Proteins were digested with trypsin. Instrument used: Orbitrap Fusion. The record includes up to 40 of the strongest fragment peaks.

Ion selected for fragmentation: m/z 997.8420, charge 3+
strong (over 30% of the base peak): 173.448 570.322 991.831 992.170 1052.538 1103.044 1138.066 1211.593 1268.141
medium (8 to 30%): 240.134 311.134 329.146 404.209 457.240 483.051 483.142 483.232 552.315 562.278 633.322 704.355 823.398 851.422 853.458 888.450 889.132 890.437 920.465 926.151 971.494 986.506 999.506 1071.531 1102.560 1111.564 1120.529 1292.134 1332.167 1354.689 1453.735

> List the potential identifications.
EAQKIFATYTQEQVDKIFFAAASAADK
Conf.: very high

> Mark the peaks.
311.134 → b3-H2O
329.146 → b3
404.209 → y4
457.240 → b4
552.315 → b5-H2O
562.278 → y6
570.322 → b5
633.322 → y7
704.355 → y8
851.422 → y9
991.831 → precursor-H2O+++
992.170 → precursor-NH3+++
1052.538 → b9
1102.560 → y20++
1111.564 → y11
1138.066 → y21++
1211.593 → y22++
1268.141 → y23++
1332.167 → y24++
1354.689 → y13